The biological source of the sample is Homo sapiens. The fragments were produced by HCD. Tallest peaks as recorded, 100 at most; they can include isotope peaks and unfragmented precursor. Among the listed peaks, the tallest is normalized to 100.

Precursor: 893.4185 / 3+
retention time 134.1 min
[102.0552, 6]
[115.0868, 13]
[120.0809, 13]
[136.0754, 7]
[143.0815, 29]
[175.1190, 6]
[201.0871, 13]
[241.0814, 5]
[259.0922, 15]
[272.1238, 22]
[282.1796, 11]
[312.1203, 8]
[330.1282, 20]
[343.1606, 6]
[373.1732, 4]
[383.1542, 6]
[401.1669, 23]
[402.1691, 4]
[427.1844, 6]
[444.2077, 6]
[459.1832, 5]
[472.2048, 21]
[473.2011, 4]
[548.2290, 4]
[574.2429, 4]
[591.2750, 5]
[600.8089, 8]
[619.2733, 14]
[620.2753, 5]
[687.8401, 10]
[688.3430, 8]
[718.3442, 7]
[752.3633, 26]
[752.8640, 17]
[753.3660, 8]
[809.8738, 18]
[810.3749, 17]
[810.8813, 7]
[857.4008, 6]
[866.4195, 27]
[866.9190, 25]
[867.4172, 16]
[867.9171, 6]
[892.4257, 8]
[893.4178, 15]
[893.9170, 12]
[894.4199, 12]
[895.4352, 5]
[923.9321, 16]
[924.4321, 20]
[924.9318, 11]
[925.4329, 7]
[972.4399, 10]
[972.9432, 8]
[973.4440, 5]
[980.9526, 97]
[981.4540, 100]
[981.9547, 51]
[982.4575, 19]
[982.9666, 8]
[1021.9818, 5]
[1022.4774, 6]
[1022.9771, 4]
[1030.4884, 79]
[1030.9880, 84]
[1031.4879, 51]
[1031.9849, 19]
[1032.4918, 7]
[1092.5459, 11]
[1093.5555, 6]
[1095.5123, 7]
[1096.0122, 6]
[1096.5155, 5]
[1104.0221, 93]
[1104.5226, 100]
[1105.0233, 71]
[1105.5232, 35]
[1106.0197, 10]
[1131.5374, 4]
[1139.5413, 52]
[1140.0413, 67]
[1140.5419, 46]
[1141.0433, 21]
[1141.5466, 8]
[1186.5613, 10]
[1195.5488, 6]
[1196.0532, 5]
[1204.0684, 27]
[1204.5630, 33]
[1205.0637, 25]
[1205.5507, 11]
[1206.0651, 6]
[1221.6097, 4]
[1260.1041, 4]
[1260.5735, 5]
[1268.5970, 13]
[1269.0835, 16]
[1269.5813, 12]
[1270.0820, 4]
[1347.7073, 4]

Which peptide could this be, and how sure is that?
AAEEAFVNDIDESSPGTEWERVAR
Conf.: confident, 99%
Competing matches: -

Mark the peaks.
| m/z | ion |
|---|---|
| 175.1190 | y1 |
| 600.8089 | y10(2+) |
| 687.8401 | y12(2+) |
| 752.3633 | y13(2+) |
| 809.8738 | y14(2+) |
| 866.4195 | y15(2+) |
| 923.9321 | y16(2+) |
| 980.9526 | y17(2+) |
| 1030.4884 | y18(2+) |
| 1104.0221 | y19(2+) |
| 1139.5413 | y20(2+) |
| 1204.0684 | y21(2+) |
| 143.0815 | b2 |
| 272.1238 | b3 |
| 401.1669 | b4 |
| 472.2048 | b5 |
| 619.2733 | b6 |
| 718.3442 | b7 |
| 972.4399 | y17-NH3(2+) |
| 1021.9818 | y18-NH3(2+) |
| 1095.5123 | y19-NH3(2+) |
| 1195.5488 | y21-NH3(2+) |
| 383.1542 | b4-H2O |
| 115.0868 | a2 |
| 373.1732 | a4 |
| 444.2077 | a5 |
| 591.2750 | a6 |
| 893.4178 | parent(3+) |
| 201.0871 | AE internal |
| 241.0814 | EE-H2O internal |
| 259.0922 | EE internal |
| 312.1203 | AEE-H2O internal |
| 330.1282 | AEE internal |
| 343.1606 | NDI internal |
| 102.0552 | imm. E |
| 120.0809 | imm. F |
| 402.1691 | b4 isotope |
| 620.2753 | b6 isotope |
| 688.3430 | y12(2+) isotope |
| 752.8640 | y13(2+) isotope |
| 753.3660 | y13(2+) 2nd isotope |
| 810.3749 | y14(2+) isotope |
| 810.8813 | y14(2+) 2nd isotope |
| 866.9190 | y15(2+) isotope |
| 867.4172 | y15(2+) 2nd isotope |
| 867.9171 | y15(2+) 3rd isotope |
| 924.4321 | y16(2+) isotope |
| 924.9318 | y16(2+) 2nd isotope |
| 925.4329 | y16(2+) 3rd isotope |
| 972.9432 | y17-NH3(2+) isotope |
| 973.4440 | y17-NH3(2+) 2nd isotope |
| 981.4540 | y17(2+) isotope |
| 981.9547 | y17(2+) 2nd isotope |
| 982.4575 | y17(2+) 3rd isotope |
| 1022.4774 | y18-NH3(2+) isotope |
| 1022.9771 | y18-NH3(2+) 2nd isotope |
| 1030.9880 | y18(2+) isotope |
| 1031.4879 | y18(2+) 2nd isotope |
| 1031.9849 | y18(2+) 3rd isotope |
| 1096.0122 | y19-NH3(2+) isotope |
| 1096.5155 | y19-NH3(2+) 2nd isotope |
| 1104.5226 | y19(2+) isotope |
| 1105.0233 | y19(2+) 2nd isotope |
| 1105.5232 | y19(2+) 3rd isotope |
| 1140.0413 | y20(2+) isotope |
| 1140.5419 | y20(2+) 2nd isotope |
| 1141.0433 | y20(2+) 3rd isotope |
| 1196.0532 | y21-NH3(2+) isotope |
| 1204.5630 | y21(2+) isotope |
| 1205.0637 | y21(2+) 2nd isotope |